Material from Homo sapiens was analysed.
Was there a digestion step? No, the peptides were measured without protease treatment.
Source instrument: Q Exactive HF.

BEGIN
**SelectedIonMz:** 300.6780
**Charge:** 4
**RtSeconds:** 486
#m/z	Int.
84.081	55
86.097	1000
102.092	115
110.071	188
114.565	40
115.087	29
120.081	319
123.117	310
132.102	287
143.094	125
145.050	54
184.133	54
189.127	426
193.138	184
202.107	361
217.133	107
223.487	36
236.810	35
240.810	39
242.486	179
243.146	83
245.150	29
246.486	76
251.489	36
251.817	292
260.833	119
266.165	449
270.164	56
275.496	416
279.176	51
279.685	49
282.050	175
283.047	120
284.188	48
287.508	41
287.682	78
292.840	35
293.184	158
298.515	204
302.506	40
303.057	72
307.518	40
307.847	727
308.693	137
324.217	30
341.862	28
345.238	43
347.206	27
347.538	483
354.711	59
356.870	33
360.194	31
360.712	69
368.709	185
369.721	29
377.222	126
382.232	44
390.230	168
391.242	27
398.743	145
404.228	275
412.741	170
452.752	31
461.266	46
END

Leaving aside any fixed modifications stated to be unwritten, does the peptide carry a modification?
None to report.

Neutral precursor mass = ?
Result 1198.683 Da; calc: (m/z − 1.00728) × 4.

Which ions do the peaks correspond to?
132.102 y1 +L, 308.693 b4++, 377.222 b5++ +H, 251.817 b5+++, 412.741 b6++ +A, 275.496 b6+++, 461.266 b7++ +P, 307.847 b7+++, 356.870 b8+++ +F, 368.709 b5-NH3++, 404.228 b6-NH3++, 452.752 b7-NH3++, 86.097 L/I immonium, 110.071 H immonium, 120.081 F immonium

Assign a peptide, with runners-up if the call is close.
RRFRHAPFL
Probability: 90%